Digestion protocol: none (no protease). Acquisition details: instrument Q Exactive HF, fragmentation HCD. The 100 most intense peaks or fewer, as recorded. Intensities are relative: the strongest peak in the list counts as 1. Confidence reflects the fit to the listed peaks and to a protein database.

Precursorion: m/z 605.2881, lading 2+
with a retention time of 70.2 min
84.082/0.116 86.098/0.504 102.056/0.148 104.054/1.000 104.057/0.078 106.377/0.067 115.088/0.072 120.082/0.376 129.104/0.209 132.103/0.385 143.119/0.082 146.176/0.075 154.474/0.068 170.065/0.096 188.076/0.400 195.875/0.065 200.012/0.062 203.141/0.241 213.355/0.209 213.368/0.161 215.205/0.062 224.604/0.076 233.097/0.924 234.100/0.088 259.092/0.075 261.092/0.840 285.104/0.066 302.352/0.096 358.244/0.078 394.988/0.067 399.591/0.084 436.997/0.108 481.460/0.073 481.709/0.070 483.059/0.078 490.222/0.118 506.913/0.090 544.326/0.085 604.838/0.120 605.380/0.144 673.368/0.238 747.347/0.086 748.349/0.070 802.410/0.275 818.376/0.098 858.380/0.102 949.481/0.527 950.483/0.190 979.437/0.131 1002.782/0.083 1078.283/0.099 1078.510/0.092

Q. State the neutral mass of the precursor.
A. 1208.562 Da, the result of (m/z minus 1.00728) times 2.

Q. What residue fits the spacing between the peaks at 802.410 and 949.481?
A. The gap is 147.071, which matches phenylalanine (F), residue mass 147.068.

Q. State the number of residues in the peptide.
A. 10 amino acid residues.

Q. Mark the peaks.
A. {"132.103": "y1 +L", "203.141": "y2 +A", "544.326": "y5 +RNA", "673.368": "y6 +E", "802.410": "y7 +E", "949.481": "y8 +F", "261.092": "b2 +ME", "233.097": "a2", "259.092": "int(EE)", "86.098": "imm L/I", "102.056": "imm E", "104.054": "imm M", "120.082": "imm F", "234.100": "a2 isotope", "950.483": "y8 isotope"}

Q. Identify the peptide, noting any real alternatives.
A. MEFEERNAAL, very strong, 99%